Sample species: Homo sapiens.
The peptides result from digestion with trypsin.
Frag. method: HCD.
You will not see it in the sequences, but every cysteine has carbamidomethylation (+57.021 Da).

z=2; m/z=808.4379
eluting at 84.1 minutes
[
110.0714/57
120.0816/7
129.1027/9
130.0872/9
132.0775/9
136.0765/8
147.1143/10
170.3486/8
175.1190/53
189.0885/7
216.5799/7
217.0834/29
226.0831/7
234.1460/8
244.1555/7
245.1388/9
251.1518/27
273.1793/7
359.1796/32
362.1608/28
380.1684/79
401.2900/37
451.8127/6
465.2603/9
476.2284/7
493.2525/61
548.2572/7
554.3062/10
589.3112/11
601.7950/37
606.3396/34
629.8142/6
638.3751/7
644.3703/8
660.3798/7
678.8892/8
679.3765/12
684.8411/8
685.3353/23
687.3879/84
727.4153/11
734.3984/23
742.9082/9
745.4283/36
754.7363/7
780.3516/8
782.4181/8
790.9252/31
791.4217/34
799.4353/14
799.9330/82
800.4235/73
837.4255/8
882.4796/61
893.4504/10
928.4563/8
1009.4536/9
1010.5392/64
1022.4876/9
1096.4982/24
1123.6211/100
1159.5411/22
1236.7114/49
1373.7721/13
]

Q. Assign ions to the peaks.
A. y1+ 175.1190; y3+ 401.2900; y5+ 644.3703; y6+ 745.4283; y7+ 882.4796; y8+ 1010.5392; y9+ 1123.6211; y10+ 1236.7114; y11+ 1373.7721; y11++ 687.3879; b3+ 380.1684; b4+ 493.2525; b5+ 606.3396; b6+ 734.3984; y6-H2O+ 727.4153; y12-NH3++ 742.9082; b2-NH3+ 226.0831; b3-H2O+ 362.1608; b4-NH3+ 476.2284; b5-NH3+ 589.3112; a4+ 465.2603; precursor-H2O++ 799.4353; precursor-NH3++ 799.9330; internal-HL 251.1518; H immonium 110.0714

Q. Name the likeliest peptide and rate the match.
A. NQHLLQHTQDLLR
Posterior probability: 99%